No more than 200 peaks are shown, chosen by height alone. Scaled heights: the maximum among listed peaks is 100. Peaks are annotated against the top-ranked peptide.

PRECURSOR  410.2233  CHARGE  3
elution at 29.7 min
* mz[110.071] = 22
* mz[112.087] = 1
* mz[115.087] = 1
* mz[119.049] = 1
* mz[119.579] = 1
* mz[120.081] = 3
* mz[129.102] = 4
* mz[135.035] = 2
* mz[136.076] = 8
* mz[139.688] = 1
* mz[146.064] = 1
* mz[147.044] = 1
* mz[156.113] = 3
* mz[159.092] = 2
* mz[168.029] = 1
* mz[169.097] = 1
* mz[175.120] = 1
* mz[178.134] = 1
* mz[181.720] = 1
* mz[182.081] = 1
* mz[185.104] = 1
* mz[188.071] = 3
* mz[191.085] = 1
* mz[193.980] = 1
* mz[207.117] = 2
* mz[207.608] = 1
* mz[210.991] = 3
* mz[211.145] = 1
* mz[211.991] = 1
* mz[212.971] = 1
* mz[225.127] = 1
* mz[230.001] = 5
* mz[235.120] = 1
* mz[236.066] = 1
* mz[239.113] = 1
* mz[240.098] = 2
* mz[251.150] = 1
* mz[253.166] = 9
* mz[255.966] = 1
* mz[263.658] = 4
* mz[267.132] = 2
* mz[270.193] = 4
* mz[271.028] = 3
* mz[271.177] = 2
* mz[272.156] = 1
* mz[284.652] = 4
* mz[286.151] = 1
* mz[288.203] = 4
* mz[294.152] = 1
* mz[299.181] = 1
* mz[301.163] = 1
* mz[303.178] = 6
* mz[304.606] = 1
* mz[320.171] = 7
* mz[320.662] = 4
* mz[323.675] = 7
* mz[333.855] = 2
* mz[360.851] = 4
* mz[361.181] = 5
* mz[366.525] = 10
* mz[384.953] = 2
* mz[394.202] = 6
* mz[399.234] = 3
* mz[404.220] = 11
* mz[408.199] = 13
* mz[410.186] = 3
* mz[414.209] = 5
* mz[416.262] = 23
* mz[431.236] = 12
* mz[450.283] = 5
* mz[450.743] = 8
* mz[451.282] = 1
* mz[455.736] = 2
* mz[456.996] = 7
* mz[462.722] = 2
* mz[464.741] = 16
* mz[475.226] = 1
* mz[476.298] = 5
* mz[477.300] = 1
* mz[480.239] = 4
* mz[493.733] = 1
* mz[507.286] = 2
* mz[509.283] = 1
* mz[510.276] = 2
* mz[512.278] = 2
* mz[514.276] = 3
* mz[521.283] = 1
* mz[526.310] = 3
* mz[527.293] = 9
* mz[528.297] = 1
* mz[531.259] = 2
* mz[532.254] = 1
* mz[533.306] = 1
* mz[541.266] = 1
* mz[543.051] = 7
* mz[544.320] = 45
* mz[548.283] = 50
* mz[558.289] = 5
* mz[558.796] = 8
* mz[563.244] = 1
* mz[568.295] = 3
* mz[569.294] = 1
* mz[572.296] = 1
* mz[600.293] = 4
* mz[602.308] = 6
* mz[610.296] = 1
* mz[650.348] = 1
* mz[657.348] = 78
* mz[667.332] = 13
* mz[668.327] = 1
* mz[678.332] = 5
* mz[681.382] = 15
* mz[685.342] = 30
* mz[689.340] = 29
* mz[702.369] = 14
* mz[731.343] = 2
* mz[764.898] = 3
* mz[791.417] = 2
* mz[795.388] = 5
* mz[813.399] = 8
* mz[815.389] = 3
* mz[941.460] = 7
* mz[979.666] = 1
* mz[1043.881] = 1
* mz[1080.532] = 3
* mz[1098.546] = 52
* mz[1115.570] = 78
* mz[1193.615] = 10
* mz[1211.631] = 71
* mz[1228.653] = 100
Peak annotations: 288.203 -> y(2) +RL, 416.262 -> y(3) +Q, 544.320 -> y(4) +Q, 681.382 -> y(5) +H, 480.239 -> y(7) 2+ +YD, 1115.570 -> y(8) +R, 558.289 -> y(8) 2+, 270.193 -> b(2) +LR, 548.283 -> b(4) +YD, 685.342 -> b(5) +H, 813.399 -> b(6) +Q, 941.460 -> b(7) +Q, 271.177 -> y(2)-NH3, 399.234 -> y(3)-NH3, 526.310 -> y(4)-H2O, 527.293 -> y(4)-NH3, 1098.546 -> y(8)-NH3, 253.166 -> b(2)-NH3, 531.259 -> b(4)-NH3, 667.332 -> b(5)-H2O, 795.388 -> b(6)-H2O, 462.722 -> b(7)-NH3 2+, 1080.532 -> b(8)-NH3, 657.348 -> a(5), 404.220 -> prec-H2O 3+, 1228.653 -> prec, 320.171 -> internal RY, 110.071 -> immonium H, 112.087 -> immonium R-NH3, 136.076 -> immonium Y, 528.297 -> y(4)-NH3 iso1
ID: LRYDHQQRL (near certain, 99%)
Modified residues: none
Precursor mass error: +0.7 ppm
Share of listed intensity explained: 61%
Cleavages seen: 6 of 8
Protein: Casein kinase II subunit alpha' (CSNK2A2, P19784)
Protein's organism: Homo sapiens
Measured neutral mass: 1227.648 Da

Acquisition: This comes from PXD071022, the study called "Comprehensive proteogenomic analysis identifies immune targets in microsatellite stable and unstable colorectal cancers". Sample organism: Homo sapiens. Protease treatment was omitted before the peptides were measured. The data come from Orbitrap Ascend.